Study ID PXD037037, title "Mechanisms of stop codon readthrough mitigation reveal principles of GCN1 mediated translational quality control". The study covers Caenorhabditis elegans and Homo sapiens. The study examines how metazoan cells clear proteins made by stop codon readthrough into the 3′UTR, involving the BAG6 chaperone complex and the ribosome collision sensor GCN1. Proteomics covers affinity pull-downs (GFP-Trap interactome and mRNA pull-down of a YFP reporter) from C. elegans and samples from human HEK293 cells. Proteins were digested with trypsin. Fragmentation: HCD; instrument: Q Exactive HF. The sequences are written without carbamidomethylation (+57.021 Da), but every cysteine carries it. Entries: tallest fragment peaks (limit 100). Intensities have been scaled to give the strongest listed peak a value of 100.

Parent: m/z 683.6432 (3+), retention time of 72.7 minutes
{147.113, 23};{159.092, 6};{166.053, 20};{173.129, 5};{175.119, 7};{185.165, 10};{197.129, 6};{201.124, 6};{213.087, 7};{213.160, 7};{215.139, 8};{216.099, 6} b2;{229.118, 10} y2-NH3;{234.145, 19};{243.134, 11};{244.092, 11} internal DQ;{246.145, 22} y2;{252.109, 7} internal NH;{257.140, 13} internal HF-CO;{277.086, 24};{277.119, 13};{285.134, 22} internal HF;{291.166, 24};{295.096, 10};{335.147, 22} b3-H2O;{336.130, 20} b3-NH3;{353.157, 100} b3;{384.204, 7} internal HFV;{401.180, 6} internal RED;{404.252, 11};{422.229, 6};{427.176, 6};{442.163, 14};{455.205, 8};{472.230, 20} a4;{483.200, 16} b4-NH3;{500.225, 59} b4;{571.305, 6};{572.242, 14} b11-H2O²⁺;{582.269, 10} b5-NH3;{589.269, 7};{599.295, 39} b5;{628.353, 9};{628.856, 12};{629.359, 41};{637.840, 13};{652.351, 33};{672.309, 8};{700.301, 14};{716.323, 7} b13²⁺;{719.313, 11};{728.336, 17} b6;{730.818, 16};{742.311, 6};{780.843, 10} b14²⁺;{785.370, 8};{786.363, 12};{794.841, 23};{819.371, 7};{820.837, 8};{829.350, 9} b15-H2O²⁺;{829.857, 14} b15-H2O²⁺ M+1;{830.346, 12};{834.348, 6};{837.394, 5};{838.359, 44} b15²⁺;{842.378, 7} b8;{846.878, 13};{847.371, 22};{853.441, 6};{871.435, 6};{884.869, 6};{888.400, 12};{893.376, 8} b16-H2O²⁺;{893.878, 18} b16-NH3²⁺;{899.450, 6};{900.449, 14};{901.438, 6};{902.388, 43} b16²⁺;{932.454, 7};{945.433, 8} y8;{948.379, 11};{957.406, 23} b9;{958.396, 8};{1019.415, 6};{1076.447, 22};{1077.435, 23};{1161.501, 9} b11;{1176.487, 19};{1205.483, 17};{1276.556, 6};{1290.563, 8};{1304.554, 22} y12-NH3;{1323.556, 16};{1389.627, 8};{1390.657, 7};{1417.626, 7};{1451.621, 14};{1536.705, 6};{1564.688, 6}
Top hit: TNHFVEGGDFGNREDQIN [0.99]
Formula: C86H125N27O32
Bonds covered: 13 of 17
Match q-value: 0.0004
From protein: Large ribosomal subunit protein uL30 (rpl-7, O01802)
Residues: 220-237
Precursor neutral mass: 2047.908 Da
Termini: one end was not made by the enzyme
Stretches of unproven order: T1-N2, N12-R13, I17-N18